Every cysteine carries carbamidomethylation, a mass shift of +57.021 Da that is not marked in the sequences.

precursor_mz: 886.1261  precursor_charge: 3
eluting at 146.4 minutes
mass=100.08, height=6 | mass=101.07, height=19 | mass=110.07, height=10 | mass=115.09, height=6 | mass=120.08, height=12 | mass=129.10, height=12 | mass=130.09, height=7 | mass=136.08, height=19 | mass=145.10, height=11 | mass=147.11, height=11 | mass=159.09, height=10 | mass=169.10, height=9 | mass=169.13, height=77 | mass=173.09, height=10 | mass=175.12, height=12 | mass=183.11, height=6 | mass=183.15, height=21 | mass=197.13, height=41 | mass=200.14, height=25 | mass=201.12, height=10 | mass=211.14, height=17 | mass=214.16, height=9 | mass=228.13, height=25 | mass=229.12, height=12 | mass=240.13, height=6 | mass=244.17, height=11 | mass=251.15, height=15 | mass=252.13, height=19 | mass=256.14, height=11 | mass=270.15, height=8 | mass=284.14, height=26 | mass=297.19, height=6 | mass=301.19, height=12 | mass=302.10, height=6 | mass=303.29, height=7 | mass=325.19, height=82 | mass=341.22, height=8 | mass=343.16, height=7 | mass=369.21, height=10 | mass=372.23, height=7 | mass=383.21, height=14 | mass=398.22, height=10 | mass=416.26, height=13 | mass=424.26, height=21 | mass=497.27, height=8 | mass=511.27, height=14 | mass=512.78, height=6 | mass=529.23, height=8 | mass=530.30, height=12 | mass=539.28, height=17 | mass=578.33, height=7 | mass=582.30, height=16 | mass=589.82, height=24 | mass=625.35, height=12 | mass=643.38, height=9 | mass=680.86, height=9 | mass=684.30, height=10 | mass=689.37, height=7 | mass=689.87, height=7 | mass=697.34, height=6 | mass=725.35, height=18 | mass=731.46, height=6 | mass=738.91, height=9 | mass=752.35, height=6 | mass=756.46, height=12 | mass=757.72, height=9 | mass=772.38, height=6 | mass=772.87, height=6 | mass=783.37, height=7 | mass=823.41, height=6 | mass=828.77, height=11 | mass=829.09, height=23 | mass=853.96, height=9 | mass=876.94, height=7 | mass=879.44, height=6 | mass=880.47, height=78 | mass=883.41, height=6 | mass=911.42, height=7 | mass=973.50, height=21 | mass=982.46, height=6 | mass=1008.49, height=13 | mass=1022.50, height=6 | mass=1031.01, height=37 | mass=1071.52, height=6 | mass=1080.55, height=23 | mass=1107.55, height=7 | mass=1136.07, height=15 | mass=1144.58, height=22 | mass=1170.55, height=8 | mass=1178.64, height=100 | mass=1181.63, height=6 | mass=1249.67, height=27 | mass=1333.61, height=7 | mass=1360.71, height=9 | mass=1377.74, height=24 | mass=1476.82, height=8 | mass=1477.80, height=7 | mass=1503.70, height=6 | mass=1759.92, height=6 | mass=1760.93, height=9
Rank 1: ATPVQVDGEPWVQAPGHMIISAAGPK (confidence 99%)
Precursor error: +3.2 ppm
Protein: Diacylglycerol kinase theta (DGKQ, P52824)
Protein's organism: Homo sapiens
Measured neutral mass: 2655.356 Da
Peak assignments: y1 +K = 147.11; y2 +P = 244.17; y3 +G = 301.19; y4 +A = 372.23; y6 +SA = 530.30; y7 +I = 643.38; y8 +I = 756.46; y10^2 +HM = 512.78; y12 +PG = 1178.64; y12^2 = 589.82; y13 +A = 1249.67; y13^2 = 625.35; y14 +Q = 1377.74; y14^2 = 689.37; y15 +V = 1476.82; y15^2 = 738.91; y17 +PW = 1759.92; y17^2 = 880.47; y19^2 +GE = 973.50; y20^2 +D = 1031.01; y21^2 +V = 1080.55; y22^2 +Q = 1144.58; b2 +AT = 173.09; b3 +P = 270.15; b4 +V = 369.21; b5 +Q = 497.27; b21^2 = 1107.55; y1-H2O = 129.10; y1-NH3 = 130.09; y14-NH3 = 1360.71; y14-NH3^2 = 680.86; y20-NH3^2 = 1022.50; y22-NH3^2 = 1136.07; b3-H2O = 252.13; b6-H2O = 578.33; a2 = 145.10; a4 = 341.22; internal AP = 169.10; internal PV-CO = 169.13; internal IS-H2O = 183.11; internal PV = 197.13; internal VQ-CO = 200.14; internal IS = 201.12; internal VQ = 228.13; internal PW-CO = 256.14; internal PW = 284.14; internal DGE = 302.10; internal PVQ = 325.19; internal QVD = 343.16; internal PWV = 383.21; internal PVQV = 424.26; internal PVQVD = 539.28; internal PWVQA = 582.30; immonium Q = 101.07; immonium H = 110.07; immonium W = 159.09; y14^2 13C = 689.87; y17 13C = 1760.93

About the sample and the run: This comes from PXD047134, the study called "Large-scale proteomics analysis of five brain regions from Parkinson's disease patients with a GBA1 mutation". Sample species: Homo sapiens. Sample details: material: brain tissue; clinical group: idiopathic Parkinson's disease. The sample was digested using trypsin. Data were collected with HCD fragmentation on Q Exactive HF.